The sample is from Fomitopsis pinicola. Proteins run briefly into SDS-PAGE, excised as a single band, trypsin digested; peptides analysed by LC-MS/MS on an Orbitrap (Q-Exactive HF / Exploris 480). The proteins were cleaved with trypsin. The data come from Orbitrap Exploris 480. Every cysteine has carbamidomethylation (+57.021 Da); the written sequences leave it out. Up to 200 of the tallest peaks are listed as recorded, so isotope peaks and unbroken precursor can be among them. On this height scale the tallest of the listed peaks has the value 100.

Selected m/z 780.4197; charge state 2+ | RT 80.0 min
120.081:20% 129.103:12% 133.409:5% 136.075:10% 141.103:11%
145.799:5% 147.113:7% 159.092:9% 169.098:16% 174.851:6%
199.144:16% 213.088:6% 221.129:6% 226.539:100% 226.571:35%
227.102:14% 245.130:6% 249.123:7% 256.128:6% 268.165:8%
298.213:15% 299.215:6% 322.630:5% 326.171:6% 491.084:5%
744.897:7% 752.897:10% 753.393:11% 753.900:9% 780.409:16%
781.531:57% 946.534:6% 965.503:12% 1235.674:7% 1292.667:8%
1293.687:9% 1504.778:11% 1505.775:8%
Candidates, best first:
1. APVGPTSFVSVLEEK | 90%
Calculated mass: 1558.8243 Da; Mass error: +0.4 ppm; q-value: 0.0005; Neutral mass: 1558.825 Da; Residues whose order the peaks leave open: P5-E14
Fragment ions: Imm-F 120.081, b2 169.098, y1-18 129.103, a2 141.103, b3 268.165, y12 1292.667, y1 147.113, y14^2+ 744.897, y11 1235.674, int GPT 256.128